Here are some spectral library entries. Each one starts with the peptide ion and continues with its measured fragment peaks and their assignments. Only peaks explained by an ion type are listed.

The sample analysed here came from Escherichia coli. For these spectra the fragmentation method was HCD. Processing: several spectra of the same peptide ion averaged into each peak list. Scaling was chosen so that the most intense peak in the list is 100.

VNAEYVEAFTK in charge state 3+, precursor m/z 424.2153
m/z 102.055: 56 imm(E)
m/z 120.081: 96 imm(F)
m/z 129.102: 60 y1-H2O
m/z 130.087: 33 y1-NH3
m/z 136.076: 100 imm(Y)
m/z 147.113: 63 y1
m/z 158.092: 10 internal NA-CO
m/z 186.087: 30 internal NA
m/z 186.124: 8 a2
m/z 191.118: 11 internal AF-CO
m/z 197.092: 6 b2-NH3
m/z 201.123: 14 internal VE-CO
m/z 214.118: 42 b2
m/z 219.113: 9 internal AF
m/z 221.128: 11 internal FT-CO
m/z 229.118: 9 internal VE
m/z 230.150: 20 y2-H2O
m/z 235.144: 12 internal YV-CO
m/z 248.161: 73 y2
m/z 249.123: 10 internal FT
m/z 263.139: 7 internal YV
m/z 285.156: 32 b3
m/z 293.113: 9 internal EY
m/z 300.155: 5 internal VEA
m/z 315.130: 29 internal NAE
m/z 330.145: 6 internal EAF-H2O
m/z 348.155: 8 internal EAF
m/z 364.150: 16 internal AEY
m/z 377.220: 11 y3-H2O
m/z 386.203: 9 a4
m/z 395.229: 33 y3
m/z 397.171: 11 b4-NH3
m/z 414.198: 27 b4
m/z 466.266: 41 y4
m/z 478.193: 19 internal NAEY
m/z 560.235: 7 b5-NH3
m/z 577.299: 26 y5-H2O
m/z 595.309: 61 y5
m/z 694.377: 8 y6
Confidence in the match: near certain, 99%